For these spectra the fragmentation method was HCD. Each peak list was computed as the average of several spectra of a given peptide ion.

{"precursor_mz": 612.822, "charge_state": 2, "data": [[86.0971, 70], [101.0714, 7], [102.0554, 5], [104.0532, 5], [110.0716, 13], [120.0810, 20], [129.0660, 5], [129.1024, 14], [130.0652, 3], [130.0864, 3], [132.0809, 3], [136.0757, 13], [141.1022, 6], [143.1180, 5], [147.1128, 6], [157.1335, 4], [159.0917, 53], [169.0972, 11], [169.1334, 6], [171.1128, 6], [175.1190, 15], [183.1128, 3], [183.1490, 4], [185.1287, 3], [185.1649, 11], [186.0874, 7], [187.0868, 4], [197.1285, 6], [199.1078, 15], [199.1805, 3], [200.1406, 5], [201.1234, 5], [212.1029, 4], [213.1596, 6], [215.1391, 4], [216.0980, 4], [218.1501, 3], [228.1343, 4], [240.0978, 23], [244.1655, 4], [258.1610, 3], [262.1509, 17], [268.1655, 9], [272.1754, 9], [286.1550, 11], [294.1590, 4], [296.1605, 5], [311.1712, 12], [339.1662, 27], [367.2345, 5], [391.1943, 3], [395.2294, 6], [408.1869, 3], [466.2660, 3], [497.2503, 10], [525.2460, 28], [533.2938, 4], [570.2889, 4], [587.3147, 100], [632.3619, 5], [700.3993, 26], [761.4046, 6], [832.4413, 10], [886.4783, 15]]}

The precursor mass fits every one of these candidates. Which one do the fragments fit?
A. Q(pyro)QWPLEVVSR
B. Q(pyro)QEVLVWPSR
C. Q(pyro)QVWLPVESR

It's C: Q(pyro)QVWLPVESR. The matched b and y ions number 3 for A, 3 for B and 10 for C.

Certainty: 99%
Peaks accounted for:
y5: 587.31
Imm-L/I: 86.10
Imm-W: 159.09
b4: 525.25
b3: 339.17
y6: 700.40
b2: 240.10
y2: 262.15
y1: 175.12
y7: 886.48
a3: 311.17
int. VW: 286.16
a4: 497.25
Imm-Q: 101.07
int. PV-CO: 169.13
int. PV: 197.13
Imm-E: 102.06
int. QV-CO: 200.14
int. QV: 228.13
y5 2+: 294.16
y5-NH3: 570.29
a2: 212.10
y3: 391.19
int. VW-CO: 258.16